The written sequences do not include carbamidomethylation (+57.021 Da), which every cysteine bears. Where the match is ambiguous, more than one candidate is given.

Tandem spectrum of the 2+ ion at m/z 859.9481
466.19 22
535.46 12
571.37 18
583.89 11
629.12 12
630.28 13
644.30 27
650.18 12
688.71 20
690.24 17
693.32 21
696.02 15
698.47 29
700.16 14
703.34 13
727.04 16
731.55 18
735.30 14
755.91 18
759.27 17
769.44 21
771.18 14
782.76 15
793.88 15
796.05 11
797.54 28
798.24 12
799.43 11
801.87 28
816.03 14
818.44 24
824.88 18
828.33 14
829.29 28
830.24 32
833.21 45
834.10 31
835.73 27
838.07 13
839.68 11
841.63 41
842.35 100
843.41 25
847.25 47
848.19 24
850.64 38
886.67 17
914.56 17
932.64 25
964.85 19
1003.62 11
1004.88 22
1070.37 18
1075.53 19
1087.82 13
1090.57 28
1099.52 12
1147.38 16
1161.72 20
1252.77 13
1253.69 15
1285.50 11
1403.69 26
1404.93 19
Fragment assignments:
* 644.30 = y6
* 731.55 = y7
* 818.44 = y8
* 932.64 = y9
* 1003.62 = y10
* 1090.57 = y11
* 1161.72 = y12
* 696.02 = y14++
* 1075.53 = b11
* 698.47 = b7-H2O
* 769.44 = b8-H2O
* 850.64 = precursor-H2O++
Sequence: NTLTQASANSSPSSLLK
Estimated confidence: confident, 99%
Close rivals: none
Modified residues: none | Calculated monoisotopic mass: 1717.8846 Da | Precursor error: -1.7 ppm | Species: Ceratopteris richardii | Neutral mass: 1717.882 Da | Residues whose order the peaks leave open: N1-L3, T4-Q5, P12-K17

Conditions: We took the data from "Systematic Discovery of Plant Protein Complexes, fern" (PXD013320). The sample is from Ceratopteris richardii. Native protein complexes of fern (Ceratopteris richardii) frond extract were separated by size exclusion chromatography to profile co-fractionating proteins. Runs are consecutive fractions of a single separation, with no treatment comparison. Sample conditions: run type: fraction series; material: frond extract; extract: native extract, size exclusion chromatography. Proteolysis was carried out with trypsin. Mass spectrometer: Orbitrap Fusion. Fragment m/z values are accurate only to about 0.5.